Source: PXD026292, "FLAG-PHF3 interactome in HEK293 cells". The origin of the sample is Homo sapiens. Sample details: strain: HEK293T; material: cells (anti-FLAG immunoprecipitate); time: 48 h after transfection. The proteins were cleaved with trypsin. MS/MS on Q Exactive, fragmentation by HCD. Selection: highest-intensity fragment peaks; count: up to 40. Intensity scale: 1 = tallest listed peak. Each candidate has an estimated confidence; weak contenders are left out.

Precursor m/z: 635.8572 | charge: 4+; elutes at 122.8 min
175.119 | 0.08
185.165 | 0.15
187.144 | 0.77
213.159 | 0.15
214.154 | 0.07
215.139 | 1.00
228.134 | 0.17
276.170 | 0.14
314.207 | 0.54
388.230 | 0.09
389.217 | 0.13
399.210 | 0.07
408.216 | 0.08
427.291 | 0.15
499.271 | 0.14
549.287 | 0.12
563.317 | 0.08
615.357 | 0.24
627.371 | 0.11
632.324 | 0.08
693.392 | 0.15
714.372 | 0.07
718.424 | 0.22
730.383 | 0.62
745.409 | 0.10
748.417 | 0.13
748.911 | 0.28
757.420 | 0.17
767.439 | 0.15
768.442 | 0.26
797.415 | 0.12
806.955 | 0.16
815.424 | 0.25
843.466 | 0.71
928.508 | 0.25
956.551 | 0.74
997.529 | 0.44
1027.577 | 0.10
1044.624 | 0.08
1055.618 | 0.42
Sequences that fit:
1. KTLQDQTLVQIFKPLTHSLSDK 0.90
Molecular formula: C114H190N30O35
Bonds covered: 8 of 21
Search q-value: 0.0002
Source protein: PHD finger protein 3 (PHF3, Q92576)
Precursor neutral mass: 2539.400 Da
Identified fragments: 549.287: y5 | 997.529: y9 | 499.271: y9 2+ | 563.317: y10 2+ | 693.392: y12 2+ | 757.420: y13 2+ | 806.955: y14 2+ | 714.372: b6 | 815.424: b7 | 408.216: b7 2+ | 928.508: b8 | 1027.577: b9 | 748.417: y13-H2O 2+ | 748.911: y13-NH3 2+ | 797.415: b7-H2O | 399.210: b7-H2O 2+ | 314.207: TLV internal | 389.217: QIF internal